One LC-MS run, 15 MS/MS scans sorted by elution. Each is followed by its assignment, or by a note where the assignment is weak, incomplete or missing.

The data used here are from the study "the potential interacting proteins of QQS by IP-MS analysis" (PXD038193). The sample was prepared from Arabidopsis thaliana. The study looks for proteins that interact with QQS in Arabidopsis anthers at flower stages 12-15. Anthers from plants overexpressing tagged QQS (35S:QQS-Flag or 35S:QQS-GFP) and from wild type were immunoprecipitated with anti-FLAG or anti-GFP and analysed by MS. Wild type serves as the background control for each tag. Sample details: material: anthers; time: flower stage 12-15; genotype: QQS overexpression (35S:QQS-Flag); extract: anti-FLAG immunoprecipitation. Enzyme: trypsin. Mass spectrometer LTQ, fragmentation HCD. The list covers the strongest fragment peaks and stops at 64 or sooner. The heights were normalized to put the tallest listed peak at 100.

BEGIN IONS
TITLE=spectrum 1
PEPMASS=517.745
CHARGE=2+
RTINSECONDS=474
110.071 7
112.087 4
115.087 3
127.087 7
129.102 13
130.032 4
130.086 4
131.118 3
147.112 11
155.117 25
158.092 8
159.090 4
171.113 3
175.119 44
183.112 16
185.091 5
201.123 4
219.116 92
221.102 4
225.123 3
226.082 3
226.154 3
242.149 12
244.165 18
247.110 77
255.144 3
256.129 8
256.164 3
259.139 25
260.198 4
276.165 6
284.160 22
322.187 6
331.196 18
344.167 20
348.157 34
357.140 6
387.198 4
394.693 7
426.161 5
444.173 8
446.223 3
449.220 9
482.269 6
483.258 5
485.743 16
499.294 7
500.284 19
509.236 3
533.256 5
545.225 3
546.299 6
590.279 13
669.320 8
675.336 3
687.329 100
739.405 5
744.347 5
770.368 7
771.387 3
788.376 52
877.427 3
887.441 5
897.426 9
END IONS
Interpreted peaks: 129.102 -> y1-H2O, 130.086 -> y1-NH3, 147.112 -> y1, 183.112 -> b2-CH4SO, 185.091 -> internal-SP, 201.123 -> internal-VT, 219.116 -> a2, 226.154 -> y2-H2O, 244.165 -> y2, 247.110 -> b2, 256.129 -> internal-TPG, 284.160 -> b3-CH4SO, 331.196 -> y3, 344.167 -> y7^2+, 348.157 -> b3, 357.140 -> internal-PGSD, 394.693 -> y8^2+, 444.173 -> internal-PGSDS, 446.223 -> y4, 485.743 -> parent-CH4SO^2+, 533.256 -> y5, 590.279 -> y6, 669.320 -> y7-H2O, 687.329 -> y7, 770.368 -> y8-H2O, 788.376 -> y8, 887.441 -> y9
Interpretation: M[Oxidation]VTPGSDSPK
P(correct): 99%
Alternatives: none
Calculated mass: 1033.4750 Da
Matched intensity: 68%
Backbone bonds with an ion: 9 of 9
Precursor neutral mass: 1033.475 Da

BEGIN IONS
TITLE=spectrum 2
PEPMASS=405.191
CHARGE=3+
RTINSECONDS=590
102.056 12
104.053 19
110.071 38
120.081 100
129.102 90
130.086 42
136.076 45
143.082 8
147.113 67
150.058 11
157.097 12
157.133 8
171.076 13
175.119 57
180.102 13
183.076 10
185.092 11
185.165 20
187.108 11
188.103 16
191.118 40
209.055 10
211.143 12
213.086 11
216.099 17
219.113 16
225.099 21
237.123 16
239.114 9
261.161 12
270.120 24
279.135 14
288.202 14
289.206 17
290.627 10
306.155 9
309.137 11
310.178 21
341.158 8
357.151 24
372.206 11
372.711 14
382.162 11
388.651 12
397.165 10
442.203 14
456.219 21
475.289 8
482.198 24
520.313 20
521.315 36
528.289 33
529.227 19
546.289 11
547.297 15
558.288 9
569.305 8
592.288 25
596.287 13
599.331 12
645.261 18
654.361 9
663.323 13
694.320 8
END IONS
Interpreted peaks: 102.056 -> imm(E), 110.071 -> imm(H), 136.076 -> imm(Y), 270.120 -> y2, 357.151 -> y3, 456.219 -> y4, 482.198 -> b5, 569.305 -> y5, 645.261 -> b6
Interpretation: SGHEAYIVSHN
P(correct): 80%
Alternatives: none
Precursor neutral mass: 1212.551 Da

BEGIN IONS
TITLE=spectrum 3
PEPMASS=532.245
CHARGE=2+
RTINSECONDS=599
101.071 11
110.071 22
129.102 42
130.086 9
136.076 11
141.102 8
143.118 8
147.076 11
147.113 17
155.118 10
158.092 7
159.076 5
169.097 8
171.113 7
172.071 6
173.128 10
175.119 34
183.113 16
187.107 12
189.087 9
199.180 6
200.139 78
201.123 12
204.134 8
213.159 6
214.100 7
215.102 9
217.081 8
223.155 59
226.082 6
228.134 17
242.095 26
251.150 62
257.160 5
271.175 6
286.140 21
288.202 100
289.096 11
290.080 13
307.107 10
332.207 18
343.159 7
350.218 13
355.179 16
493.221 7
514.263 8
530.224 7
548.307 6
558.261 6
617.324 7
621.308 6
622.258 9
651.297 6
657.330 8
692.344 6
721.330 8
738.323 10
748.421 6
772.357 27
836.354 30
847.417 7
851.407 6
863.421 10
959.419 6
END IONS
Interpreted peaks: 158.092 -> y1-NH3, 175.119 -> y1, 200.139 -> a2, 228.134 -> b2, 343.159 -> b3, 493.221 -> y4, 558.261 -> y5-CH4SO, 622.258 -> y5, 657.330 -> y6-CH4SO, 721.330 -> y6, 772.357 -> y7-CH4SO, 836.354 -> y7
Interpretation: NIDVEM[Oxidation]NGR
P(correct): 99%
Alternatives: none
Calculated mass: 1062.4764 Da
Matched intensity: 25%
Backbone bonds with an ion: 5 of 8
Precursor neutral mass: 1062.475 Da

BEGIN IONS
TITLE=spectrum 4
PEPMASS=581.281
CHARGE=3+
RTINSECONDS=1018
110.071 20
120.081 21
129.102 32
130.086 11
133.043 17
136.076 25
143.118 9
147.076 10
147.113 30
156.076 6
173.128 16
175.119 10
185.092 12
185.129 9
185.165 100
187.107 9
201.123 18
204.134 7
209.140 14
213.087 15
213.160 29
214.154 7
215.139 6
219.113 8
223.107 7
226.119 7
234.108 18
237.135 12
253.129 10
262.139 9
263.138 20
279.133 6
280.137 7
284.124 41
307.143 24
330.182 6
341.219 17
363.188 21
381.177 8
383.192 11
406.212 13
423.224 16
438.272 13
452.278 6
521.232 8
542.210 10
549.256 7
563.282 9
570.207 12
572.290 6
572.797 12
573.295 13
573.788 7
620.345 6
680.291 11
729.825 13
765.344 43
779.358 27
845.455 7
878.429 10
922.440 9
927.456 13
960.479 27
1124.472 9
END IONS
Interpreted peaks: 110.071 -> imm(H), 129.102 -> y1-H2O, 130.086 -> y1-NH3, 133.043 -> imm(C(cam)), 147.113 -> y1, 185.165 -> a2, 213.160 -> b2, 307.143 -> y2, 406.212 -> y3, 729.825 -> y12^2+, 765.344 -> y13^2+, 960.479 -> y8
Interpretation: VIASNC[Carbamidomethyl]HPQTIDVC[Carbamidomethyl]K
P(correct): 99%
Alternatives: none
Calculated mass: 1740.8287 Da
Matched intensity: 37%
Backbone bonds with an ion: 6 of 14
Precursor neutral mass: 1740.821 Da

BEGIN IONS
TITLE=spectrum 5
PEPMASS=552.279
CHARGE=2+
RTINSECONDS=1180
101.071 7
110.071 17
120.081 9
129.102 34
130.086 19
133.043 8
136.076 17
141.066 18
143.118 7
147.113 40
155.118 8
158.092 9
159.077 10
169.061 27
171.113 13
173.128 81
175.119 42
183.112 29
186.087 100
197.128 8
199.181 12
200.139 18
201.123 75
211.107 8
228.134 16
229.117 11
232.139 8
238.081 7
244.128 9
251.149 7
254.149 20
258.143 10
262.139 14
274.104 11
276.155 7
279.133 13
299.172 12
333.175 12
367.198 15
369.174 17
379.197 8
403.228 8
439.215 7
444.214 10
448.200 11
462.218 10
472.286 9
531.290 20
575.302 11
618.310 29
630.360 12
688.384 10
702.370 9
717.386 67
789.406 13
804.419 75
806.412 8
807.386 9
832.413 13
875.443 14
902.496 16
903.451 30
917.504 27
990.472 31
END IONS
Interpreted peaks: 129.102 -> y1-H2O, 130.086 -> y1-NH3, 147.113 -> y1, 173.128 -> a2, 183.112 -> b2-H2O, 201.123 -> b2, 244.128 -> y2-H2O, 254.149 -> b3-H2O, 262.139 -> y2, 274.104 -> internal-SAD, 333.175 -> y3, 369.174 -> b4-H2O, 448.200 -> y4, 618.310 -> y6, 717.386 -> y7, 832.413 -> y8, 903.451 -> y9, 990.472 -> y10
Interpretation: ISADVGLDADK
P(correct): 90%
Alternatives: none
Calculated mass: 1102.5506 Da
Matched intensity: 43%
Backbone bonds with an ion: 9 of 10
Precursor neutral mass: 1102.543 Da

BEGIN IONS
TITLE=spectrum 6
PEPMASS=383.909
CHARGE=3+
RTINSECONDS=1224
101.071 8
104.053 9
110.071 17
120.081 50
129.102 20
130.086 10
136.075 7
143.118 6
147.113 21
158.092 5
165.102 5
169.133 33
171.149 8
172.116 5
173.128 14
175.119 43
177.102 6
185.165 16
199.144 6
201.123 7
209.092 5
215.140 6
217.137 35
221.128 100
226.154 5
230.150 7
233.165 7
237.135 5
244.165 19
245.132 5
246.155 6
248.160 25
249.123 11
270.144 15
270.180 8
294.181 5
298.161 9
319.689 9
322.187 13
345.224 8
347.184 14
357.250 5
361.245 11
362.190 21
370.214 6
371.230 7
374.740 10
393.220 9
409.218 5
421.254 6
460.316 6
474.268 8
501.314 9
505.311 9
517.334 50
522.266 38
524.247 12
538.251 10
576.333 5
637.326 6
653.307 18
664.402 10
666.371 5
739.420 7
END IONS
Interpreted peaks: 110.071 -> imm(H), 158.092 -> y1-NH3, 175.119 -> y1, 185.165 -> a2, 319.689 -> y6^2+, 370.214 -> y7^2+, 501.314 -> y5, 739.420 -> y7
Interpretation: VIVVTHGGVLR
P(correct): 60%
Alternatives: none
Precursor neutral mass: 1148.705 Da

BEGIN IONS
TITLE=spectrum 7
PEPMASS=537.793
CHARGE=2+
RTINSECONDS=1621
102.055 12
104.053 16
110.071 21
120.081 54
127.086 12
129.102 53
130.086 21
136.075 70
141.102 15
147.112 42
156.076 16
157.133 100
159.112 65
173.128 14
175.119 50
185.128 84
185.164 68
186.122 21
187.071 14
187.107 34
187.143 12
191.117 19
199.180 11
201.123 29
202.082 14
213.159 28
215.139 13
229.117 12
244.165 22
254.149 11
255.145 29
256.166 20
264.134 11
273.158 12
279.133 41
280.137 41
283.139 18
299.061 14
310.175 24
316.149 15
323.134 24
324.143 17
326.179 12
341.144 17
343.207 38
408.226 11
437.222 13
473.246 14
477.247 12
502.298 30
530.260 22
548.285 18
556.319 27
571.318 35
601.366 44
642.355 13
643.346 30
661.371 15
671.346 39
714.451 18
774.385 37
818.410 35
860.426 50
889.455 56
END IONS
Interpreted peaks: 120.081 -> imm(F), 157.133 -> a2, 175.119 -> y1, 185.128 -> b2, 256.166 -> b3, 326.179 -> y3-NH3, 343.207 -> y3, 556.319 -> y5, 671.346 -> y6, 818.410 -> y7, 889.455 -> y8
Interpretation: ALAFDNVPAR selected as M+1
P(correct): 99%
Alternatives: none
Calculated mass: 1072.5665 Da
Matched intensity: 28%
Backbone bonds with an ion: 6 of 9
Precursor neutral mass: 1073.571 Da (M+1 peak)

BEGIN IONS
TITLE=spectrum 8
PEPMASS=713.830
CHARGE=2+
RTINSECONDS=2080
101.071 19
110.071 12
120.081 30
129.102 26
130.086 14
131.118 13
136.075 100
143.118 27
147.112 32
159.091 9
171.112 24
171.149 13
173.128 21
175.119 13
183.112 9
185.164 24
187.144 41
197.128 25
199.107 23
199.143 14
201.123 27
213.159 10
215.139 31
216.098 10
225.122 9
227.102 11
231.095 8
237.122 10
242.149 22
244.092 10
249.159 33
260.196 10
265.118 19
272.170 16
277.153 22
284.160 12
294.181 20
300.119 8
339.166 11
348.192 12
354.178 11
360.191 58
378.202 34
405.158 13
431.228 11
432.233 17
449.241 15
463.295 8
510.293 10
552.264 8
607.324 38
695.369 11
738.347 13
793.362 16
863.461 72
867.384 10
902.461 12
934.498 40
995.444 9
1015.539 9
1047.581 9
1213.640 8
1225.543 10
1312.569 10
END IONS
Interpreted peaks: 101.071 -> imm(Q), 120.081 -> imm(F), 129.102 -> y1-H2O, 130.086 -> y1-NH3, 147.112 -> y1, 159.091 -> imm(W), 173.128 -> a2, 183.112 -> b2-H2O, 201.123 -> b2, 277.153 -> y2-NH3, 284.160 -> b3-H2O, 294.181 -> y2, 552.264 -> y4, 738.347 -> y5, 867.384 -> y6, 995.444 -> y7, 1225.543 -> y9, 1312.569 -> y10
Interpretation: ISTEQEWEEFK selected as M+1
P(correct): 99%
Alternatives: none
Calculated mass: 1424.6460 Da
Matched intensity: 24%
Backbone bonds with an ion: 8 of 10
Precursor neutral mass: 1425.645 Da (M+1 peak)

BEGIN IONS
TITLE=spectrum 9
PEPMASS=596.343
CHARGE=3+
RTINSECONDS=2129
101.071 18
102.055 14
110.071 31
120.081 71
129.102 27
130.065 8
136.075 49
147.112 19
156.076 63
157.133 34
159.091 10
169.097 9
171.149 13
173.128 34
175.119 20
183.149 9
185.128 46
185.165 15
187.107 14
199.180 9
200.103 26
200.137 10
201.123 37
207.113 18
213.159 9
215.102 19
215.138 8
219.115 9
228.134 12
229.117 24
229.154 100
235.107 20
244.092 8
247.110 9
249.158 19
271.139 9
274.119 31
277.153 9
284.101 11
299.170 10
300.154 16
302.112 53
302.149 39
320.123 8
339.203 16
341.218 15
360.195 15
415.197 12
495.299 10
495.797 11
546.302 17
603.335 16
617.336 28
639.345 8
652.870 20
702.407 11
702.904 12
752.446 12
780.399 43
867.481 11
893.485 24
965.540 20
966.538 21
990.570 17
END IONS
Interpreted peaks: 101.071 -> imm(Q), 102.055 -> imm(E), 110.071 -> imm(H), 156.076 -> y1, 157.133 -> a2, 185.128 -> b2, 495.299 -> y9^2+, 495.797 -> y9^2+ M+1, 603.335 -> y11^2+, 652.870 -> y12^2+, 702.407 -> y13^2+, 702.904 -> y13^2+ M+1
Interpretation: LAAQVVSEGPIRPVTIH
P(correct): 80%
Alternatives: none
Precursor neutral mass: 1786.007 Da

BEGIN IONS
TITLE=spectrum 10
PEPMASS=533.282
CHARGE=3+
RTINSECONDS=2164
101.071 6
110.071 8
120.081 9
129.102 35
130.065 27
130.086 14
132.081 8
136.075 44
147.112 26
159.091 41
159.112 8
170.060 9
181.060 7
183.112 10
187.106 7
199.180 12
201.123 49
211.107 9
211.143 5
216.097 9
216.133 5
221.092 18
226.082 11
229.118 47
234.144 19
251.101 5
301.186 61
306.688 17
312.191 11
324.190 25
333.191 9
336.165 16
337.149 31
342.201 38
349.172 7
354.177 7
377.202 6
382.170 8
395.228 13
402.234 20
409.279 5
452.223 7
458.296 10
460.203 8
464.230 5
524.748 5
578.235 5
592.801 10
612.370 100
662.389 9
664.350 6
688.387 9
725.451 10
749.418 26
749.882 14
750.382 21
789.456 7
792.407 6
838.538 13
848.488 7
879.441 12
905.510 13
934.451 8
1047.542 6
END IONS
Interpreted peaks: 101.071 -> imm(Q), 110.071 -> imm(H), 129.102 -> y1-H2O, 130.086 -> y1-NH3, 147.112 -> y1, 159.112 -> a2, 187.106 -> b2, 377.202 -> y3, 592.801 -> y10^2+, 688.387 -> y6, 749.882 -> y13^2+, 750.382 -> y13^2+ M+1, 934.451 -> y8, 1047.542 -> y9
Interpretation: VSQVHIDMPTLTEK
P(correct): 90%
Alternatives: none
Calculated mass: 1596.8181 Da
Matched intensity: 17%
Backbone bonds with an ion: 8 of 13
Precursor neutral mass: 1596.824 Da

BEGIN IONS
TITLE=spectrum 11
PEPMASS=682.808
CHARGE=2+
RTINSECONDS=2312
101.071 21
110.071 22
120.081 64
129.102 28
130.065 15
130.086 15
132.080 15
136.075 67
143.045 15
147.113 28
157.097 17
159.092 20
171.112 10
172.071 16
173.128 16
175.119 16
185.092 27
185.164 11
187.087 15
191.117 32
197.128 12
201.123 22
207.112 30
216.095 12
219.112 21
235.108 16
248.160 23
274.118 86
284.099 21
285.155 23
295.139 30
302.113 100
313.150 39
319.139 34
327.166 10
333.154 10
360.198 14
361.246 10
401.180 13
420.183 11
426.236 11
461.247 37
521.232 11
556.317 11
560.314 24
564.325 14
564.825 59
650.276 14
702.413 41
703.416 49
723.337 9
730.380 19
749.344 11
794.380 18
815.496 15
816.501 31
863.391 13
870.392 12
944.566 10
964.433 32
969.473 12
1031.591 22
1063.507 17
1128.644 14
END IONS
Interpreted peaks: 110.071 -> imm(H), 136.075 -> imm(Y), 159.092 -> imm(W), 274.118 -> a2, 284.099 -> b2-H2O, 302.113 -> b2, 319.139 -> y2, 401.180 -> b3, 420.183 -> y3, 521.232 -> y4, 650.276 -> y5, 749.344 -> y6, 863.391 -> y7, 964.433 -> y8, 1063.507 -> y9
Interpretation: DWVTNVETTHY
P(correct): 99%
Alternatives: none
Calculated mass: 1363.6044 Da
Matched intensity: 31%
Backbone bonds with an ion: 8 of 10
Precursor neutral mass: 1363.601 Da

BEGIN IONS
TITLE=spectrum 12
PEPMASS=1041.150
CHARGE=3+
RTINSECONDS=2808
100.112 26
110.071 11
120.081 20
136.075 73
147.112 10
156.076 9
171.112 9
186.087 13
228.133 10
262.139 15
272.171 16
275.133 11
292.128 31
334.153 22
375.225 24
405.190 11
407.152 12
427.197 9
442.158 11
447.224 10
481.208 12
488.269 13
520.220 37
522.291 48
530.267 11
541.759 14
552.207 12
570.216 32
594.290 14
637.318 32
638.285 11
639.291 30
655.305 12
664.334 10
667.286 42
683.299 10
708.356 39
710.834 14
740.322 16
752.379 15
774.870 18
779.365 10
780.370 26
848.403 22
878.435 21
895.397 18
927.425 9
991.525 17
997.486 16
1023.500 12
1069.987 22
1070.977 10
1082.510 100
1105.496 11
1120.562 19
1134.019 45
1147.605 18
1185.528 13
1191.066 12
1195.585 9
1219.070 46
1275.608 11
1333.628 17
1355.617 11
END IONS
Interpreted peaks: 110.071 -> imm(H), 120.081 -> imm(F), 136.075 -> imm(Y), 171.112 -> internal-IG, 186.087 -> internal-GAG, 228.133 -> internal-GIG, 272.171 -> y2, 292.128 -> b3, 442.158 -> internal-YYD, 530.267 -> y5, 541.759 -> y11^2+, 552.207 -> b5-H2O, 570.216 -> b5, 655.305 -> a6, 683.299 -> b6, 740.322 -> b7, 774.870 -> y15^2+, 927.425 -> y18^2+, 1069.987 -> y21^2+, 1082.510 -> y11, 1105.496 -> y22^2+, 1134.019 -> y23^2+, 1195.585 -> y12, 1219.070 -> y25^2+, 1275.608 -> y26^2+
Interpretation: AGYYDIGIGAGVESMSTDHIPGGGFHGSNPR selected as M+2
P(correct): 90%
Alternatives: none
Calculated mass: 3118.4203 Da
Matched intensity: 44%
Backbone bonds with an ion: 13 of 30
Precursor neutral mass: 3120.428 Da (M+2 peak)

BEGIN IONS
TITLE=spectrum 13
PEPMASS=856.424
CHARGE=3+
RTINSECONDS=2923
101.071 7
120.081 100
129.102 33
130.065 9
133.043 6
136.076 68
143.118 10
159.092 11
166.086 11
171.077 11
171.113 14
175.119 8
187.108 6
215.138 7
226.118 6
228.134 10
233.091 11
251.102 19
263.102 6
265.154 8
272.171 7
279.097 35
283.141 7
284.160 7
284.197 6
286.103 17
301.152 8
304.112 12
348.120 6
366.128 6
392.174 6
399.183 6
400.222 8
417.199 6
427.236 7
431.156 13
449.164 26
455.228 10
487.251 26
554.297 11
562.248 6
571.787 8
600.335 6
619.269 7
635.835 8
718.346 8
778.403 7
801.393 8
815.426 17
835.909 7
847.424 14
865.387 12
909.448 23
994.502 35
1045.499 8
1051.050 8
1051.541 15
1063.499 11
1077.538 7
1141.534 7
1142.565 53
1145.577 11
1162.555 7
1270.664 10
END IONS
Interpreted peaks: 120.081 -> imm(F), 129.102 -> y1-H2O, 136.076 -> imm(Y), 143.118 -> internal-LG-CO, 171.113 -> internal-LG, 187.108 -> y2-NH3, 215.138 -> internal-TL, 251.102 -> a2, 263.102 -> internal-FD, 279.097 -> b2, 283.141 -> y3-H2O, 284.197 -> internal-LGI, 286.103 -> internal-DST-H2O, 301.152 -> y3, 304.112 -> internal-DST, 348.120 -> b3-H2O, 366.128 -> b3, 400.222 -> y4, 417.199 -> internal-DSTL, 449.164 -> b4-H2O, 487.251 -> y5, 562.248 -> b5-H2O, 571.787 -> y12^2+, 600.335 -> y6, 619.269 -> b6-H2O, 635.835 -> y13^2+, 778.403 -> y16^2+, 835.909 -> y17^2+, 909.448 -> y18^2+, 994.502 -> y20^2+, 1051.050 -> y21^2+, 1142.565 -> y12, 1270.664 -> y13
Interpretation: YDSTLGIFDADVKPSGETAISVD[Dehydrated]GK
P(correct): 90%
Alternatives: none
Calculated mass: 2566.2439 Da
Matched intensity: 68%
Backbone bonds with an ion: 13 of 24
Precursor neutral mass: 2566.250 Da

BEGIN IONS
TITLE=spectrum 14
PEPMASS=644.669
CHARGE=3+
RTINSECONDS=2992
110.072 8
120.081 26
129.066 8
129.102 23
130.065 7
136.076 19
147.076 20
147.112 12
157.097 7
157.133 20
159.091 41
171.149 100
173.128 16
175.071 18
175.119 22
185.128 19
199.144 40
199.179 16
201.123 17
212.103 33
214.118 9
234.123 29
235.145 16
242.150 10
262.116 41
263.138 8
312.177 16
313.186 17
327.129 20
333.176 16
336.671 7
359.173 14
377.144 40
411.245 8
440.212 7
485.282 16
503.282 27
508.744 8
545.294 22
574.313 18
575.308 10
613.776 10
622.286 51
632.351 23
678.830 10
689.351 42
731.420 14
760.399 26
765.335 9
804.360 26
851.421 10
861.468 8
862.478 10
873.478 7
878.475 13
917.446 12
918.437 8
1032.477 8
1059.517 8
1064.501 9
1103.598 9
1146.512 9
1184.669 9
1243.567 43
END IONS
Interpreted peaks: 129.102 -> y1-H2O, 147.076 -> a2, 147.112 -> y1, 159.091 -> imm(W), 175.071 -> b2, 242.150 -> internal-GIA, 333.176 -> y3, 336.671 -> y6-NH3^2+, 485.282 -> y9-NH3^2+, 503.282 -> y5, 689.351 -> y6, 760.399 -> y7, 873.478 -> y8, 1059.517 -> b10, 1184.669 -> y11
Interpretation: SSGSWDKPTLLAWGIADK
P(correct): 90%
Alternatives: none
Calculated mass: 1930.9789 Da
Matched intensity: 24%
Backbone bonds with an ion: 8 of 17
Precursor neutral mass: 1930.985 Da

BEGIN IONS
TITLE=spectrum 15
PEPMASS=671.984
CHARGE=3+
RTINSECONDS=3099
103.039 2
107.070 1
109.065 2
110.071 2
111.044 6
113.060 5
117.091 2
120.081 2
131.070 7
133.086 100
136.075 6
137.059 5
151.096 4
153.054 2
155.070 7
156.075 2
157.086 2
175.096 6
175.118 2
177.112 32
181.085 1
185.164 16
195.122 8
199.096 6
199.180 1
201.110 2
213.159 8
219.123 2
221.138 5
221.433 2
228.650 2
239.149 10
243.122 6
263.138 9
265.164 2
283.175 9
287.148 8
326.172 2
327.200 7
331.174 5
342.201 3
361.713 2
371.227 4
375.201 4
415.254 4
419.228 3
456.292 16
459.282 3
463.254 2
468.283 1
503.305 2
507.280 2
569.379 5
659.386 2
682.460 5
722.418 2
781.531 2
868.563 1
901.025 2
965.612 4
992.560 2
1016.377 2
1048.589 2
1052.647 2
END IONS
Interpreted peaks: no assignments
Interpretation: no peptide assigned
Precursor neutral mass: 2012.930 Da